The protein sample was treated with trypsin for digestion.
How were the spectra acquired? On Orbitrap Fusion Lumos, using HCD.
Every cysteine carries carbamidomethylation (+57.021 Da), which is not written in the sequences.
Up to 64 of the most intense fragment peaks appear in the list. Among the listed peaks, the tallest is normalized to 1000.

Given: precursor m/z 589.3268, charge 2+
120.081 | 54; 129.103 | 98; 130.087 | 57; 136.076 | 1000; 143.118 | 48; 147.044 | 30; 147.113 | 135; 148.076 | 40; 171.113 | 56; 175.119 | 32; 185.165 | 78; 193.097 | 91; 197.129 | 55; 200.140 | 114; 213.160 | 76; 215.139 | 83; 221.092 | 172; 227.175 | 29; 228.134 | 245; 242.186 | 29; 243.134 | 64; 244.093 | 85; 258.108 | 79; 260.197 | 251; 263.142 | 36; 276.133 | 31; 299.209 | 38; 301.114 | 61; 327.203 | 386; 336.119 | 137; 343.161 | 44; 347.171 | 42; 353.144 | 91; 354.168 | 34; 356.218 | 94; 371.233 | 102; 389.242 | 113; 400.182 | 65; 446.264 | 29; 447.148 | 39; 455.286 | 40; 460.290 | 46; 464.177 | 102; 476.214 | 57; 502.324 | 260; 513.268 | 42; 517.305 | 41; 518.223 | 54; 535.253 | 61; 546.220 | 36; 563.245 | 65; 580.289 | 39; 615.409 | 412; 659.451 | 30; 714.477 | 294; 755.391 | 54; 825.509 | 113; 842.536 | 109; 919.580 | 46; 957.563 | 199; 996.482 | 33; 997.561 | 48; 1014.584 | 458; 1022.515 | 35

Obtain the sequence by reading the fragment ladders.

The precursor, m/z 589.3268 with charge state 2+, has neutral mass 1176.639 Da.

Beginning at water plus a proton (19.018), read the y ions from the C-terminus:
y1 147.113: +128.095 = K
y2 260.197: +113.084 = L/I
y3 389.242: +129.045 = E
y4 502.324: +113.082 = L/I
y5 615.409: +113.085 = L/I
y6 714.477: +99.068 = V
y7 842.536: +128.059 = Q
y8 957.563: +115.027 = D
y9 1014.584: +57.021 = G
Subtract the last y ion from the whole peptide (MH+): 163.06 = Y

b series, read from the N-terminus, beginning at a proton (1.007):
b2 221.092: +220.085 = a gap (could be G + Y, in either order)
b3 336.119: +115.027 = D
b4 464.177: +128.058 = Q
b5 563.245: +99.068 = V

The peptide matched here is YGDQVILELK; its mass is calculated as 1176.639 Da. The ladders do not distinguish L from I.

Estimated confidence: very strong
Labelled peaks:
129.103	y1-H2O
130.087	y1-NH3
136.076	imm Y
147.113	y1
185.165	VI-CO internal
193.097	a2
200.140	QV-CO internal
213.160	VI internal
215.139	LE-CO internal
221.092	b2
227.175	IL internal
228.134	QV internal
242.186	y2-H2O
243.134	LE internal
244.093	DQ internal
260.197	y2
301.114	GDQ internal
336.119	b3
343.161	DQV internal
356.218	ILE internal
371.233	y3-H2O
389.242	y3
400.182	GDQV internal
447.148	b4-NH3
455.286	VILE internal
464.177	b4
502.324	y4
535.253	a5
546.220	b5-NH3
563.245	b5
615.409	y5
714.477	y6
825.509	y7-NH3
842.536	y7
957.563	y8
997.561	y9-NH3
1014.584	y9